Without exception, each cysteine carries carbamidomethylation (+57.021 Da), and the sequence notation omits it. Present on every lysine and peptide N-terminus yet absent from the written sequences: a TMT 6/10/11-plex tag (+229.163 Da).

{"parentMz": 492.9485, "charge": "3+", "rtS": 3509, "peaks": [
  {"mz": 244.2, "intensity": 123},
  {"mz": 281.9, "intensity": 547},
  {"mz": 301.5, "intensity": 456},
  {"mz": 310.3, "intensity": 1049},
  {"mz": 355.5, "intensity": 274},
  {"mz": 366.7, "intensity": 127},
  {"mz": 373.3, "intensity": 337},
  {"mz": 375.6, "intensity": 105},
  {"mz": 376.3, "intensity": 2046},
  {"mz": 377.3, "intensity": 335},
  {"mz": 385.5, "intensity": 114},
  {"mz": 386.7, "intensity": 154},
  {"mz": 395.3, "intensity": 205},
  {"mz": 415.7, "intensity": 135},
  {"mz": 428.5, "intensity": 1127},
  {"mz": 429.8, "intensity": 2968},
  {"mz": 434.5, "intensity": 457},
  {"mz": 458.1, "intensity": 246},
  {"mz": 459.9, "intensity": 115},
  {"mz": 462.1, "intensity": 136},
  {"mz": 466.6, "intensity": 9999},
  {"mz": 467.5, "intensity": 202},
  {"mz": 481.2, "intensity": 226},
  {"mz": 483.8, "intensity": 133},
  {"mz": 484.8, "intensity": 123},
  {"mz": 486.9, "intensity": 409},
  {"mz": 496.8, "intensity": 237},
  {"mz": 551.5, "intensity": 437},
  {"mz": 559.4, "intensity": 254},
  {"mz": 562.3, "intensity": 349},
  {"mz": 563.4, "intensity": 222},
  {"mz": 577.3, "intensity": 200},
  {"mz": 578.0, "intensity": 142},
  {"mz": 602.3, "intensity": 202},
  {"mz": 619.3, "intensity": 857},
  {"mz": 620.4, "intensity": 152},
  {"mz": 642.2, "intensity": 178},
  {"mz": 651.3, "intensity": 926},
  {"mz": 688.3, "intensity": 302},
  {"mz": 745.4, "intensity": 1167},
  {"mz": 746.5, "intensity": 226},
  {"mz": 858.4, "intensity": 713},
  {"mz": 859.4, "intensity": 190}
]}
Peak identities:
m/z 310.3: y3²⁺
m/z 373.3: b5²⁺
m/z 376.3: y1
m/z 377.3: y1 13C
m/z 395.3: y5²⁺
m/z 429.8: b6²⁺
m/z 559.4: b3
m/z 602.3: y3-NH3
m/z 619.3: y3
m/z 620.4: y3 13C
m/z 688.3: b4
m/z 745.4: b5
m/z 746.5: b5 13C
m/z 858.4: b6
m/z 859.4: b6 13C
Likeliest peptide: ETVEGLQDK
Estimated confidence: 99%
Chemical formula: C58[13C]8H111N13[15N]2O22; Monoisotopic mass: 1475.8237 Da; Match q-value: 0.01; Order not shown by the fragments: E1-V3, Q7-D8

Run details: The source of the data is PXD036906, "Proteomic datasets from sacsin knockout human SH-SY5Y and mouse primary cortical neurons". The material is from Mus musculus. Peptides were produced with trypsin as the protease. Peptide fragmentation: CID. Fragment masses are of low resolution, good to about 0.5 m/z.